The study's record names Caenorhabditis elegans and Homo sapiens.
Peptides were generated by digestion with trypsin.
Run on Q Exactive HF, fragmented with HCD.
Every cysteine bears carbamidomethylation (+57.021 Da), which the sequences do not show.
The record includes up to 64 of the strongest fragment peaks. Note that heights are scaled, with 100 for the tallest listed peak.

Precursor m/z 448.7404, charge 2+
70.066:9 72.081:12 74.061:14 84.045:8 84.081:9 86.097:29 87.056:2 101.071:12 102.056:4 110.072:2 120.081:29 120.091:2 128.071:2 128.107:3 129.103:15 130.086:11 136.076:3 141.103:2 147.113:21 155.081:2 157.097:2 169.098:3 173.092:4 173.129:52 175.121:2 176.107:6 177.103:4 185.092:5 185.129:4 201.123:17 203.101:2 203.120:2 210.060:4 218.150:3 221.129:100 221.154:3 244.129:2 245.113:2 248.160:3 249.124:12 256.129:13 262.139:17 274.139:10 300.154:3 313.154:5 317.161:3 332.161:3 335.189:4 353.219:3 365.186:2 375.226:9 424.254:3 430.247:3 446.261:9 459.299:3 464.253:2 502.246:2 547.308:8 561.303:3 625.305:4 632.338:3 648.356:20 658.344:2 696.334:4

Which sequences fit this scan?
1. TFTTALDK: very strong, 99%

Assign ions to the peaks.
mz,ion
147.113,y1
262.139,y2
375.226,y3
446.261,y4
547.308,y5
648.356,y6
249.124,b2
129.103,y1-H2O
130.086,y1-NH3
244.129,y2-H2O
245.113,y2-NH3
332.161,b3-H2O
74.061,a1
221.129,a2
155.081,int. TA-H2O
173.092,int. TA
185.092,int. TT-H2O
185.129,int. AL
203.101,int. TT
256.129,int. TTA-H2O
274.139,int. TTA
300.154,int. ALD
84.081,imm(K-NH3)
86.097,imm(L/I)
120.081,imm(F)

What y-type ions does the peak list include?
y1, y2, y3, y4, y5 and y6.

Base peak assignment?
Peak m/z 221.129 -> a2: the first 2 residues (TF), charge 1+, minus CO.